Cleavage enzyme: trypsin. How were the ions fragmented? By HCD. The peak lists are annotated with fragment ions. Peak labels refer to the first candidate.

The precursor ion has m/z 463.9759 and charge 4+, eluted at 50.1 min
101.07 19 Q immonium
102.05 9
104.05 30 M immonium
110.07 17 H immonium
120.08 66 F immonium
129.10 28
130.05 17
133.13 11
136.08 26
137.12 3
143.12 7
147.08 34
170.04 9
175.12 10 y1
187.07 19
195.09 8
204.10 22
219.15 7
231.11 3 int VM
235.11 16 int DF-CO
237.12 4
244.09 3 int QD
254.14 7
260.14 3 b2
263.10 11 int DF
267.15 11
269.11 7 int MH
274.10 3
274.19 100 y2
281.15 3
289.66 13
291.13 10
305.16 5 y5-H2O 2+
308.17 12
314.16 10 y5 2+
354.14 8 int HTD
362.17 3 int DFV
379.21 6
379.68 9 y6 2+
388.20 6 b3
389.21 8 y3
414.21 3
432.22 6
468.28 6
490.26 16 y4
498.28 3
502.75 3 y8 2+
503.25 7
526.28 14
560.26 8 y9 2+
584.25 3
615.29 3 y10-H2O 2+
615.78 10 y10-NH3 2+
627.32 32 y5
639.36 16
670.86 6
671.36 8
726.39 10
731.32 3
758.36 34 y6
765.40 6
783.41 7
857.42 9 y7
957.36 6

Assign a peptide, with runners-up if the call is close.
- MKQFAQDFVMHTDVR - 99%

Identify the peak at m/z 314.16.
The ion observed at m/z 314.16 is y5 2+. It represents the last 5 residues (HTDVR), charge 2+.